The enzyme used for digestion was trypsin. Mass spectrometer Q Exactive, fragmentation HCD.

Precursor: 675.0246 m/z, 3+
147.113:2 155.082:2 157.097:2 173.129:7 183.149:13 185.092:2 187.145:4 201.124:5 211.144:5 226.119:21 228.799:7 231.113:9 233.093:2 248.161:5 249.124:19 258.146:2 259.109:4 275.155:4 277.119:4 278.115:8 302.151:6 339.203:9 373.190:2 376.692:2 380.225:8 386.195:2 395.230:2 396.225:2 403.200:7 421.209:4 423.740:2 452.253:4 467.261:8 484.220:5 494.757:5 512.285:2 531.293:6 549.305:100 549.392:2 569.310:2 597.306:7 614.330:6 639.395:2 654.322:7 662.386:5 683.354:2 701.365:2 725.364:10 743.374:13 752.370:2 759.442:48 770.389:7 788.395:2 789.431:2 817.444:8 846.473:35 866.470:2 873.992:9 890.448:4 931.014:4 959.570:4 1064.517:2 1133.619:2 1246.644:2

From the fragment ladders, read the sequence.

Precursor: m/z 675.0246; charge: 3+; neutral mass: 2022.052 Da.

y series | from C-terminus | start H2O + H+ (19.018):
y1 147.113: +128.095 = K
y2 248.161: +101.048 = T
y3 395.230: +147.069 = F
y4 452.253: +57.023 = G
y5 549.305: +97.052 = P
y6 662.386: +113.081 = L/I
y7 759.442: +97.056 = P
y8 846.473: +87.031 = S
y9 959.570: +113.097 = L/I
y11 1133.619: +174.049 = possibly S + S
Step from the last y ion to MH+: 889.44 = an open gap

b ions in order from the N-terminus, measured from a proton (1.007):
b2 277.119: +276.112 = possibly E + F (order not shown)
b? 743.374: +466.255 = an open gap
b? 890.448: +147.074 = F
b? 1064.517: +174.069 = possibly S + S

So far the sequence reads [276.112][466.255]F[174.069]LSPLPGFTK, with masses in place of the unread parts. Read L as L or I.

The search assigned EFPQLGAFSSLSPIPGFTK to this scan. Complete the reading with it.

EF weighs 276.111, for the gap of 276.112.
PQLGA weighs 466.254, for the gap of 466.255.
SS weighs 174.064, for the gap of 174.069.
The peptide's calculated mass is 2022.046 Da.

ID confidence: near certain
Explained peaks: 147.113 [y1+]; 155.082 [internal-PG]; 157.097 [internal-SP-CO]; 173.129 [internal-SL-CO]; 183.149 [internal-PI-CO]; 185.092 [internal-SP]; 201.124 [internal-SL]; 211.144 [internal-PI]; 226.119 [internal-PQ]; 248.161 [y2+]; 249.124 [a2+]; 259.109 [b2-H2O+]; 275.155 [y5++]; 277.119 [b2+]; 302.151 [internal-PGF]; 339.203 [internal-PQL]; 373.190 [internal-FPQ]; 380.225 [y7++]; 395.230 [y3+]; 396.225 [internal-PQLG]; 403.200 [internal-PGFT]; 423.740 [y8++]; 452.253 [y4+]; 467.261 [internal-PQLGA]; 484.220 [b4-H2O+]; 512.285 [internal-PIPGF]; 531.293 [y5-H2O+]; 549.305 [y5+]; 597.306 [b5-H2O+]; 614.330 [internal-PQLGAF]; 654.322 [b6-H2O+]; 662.386 [y6+]; 725.364 [b7-H2O+]; 743.374 [b7+]; 759.442 [y7+]; 846.473 [y8+]; 890.448 [b8+]; 959.570 [y9+]; 1064.517 [b10+]; 1133.619 [y11+]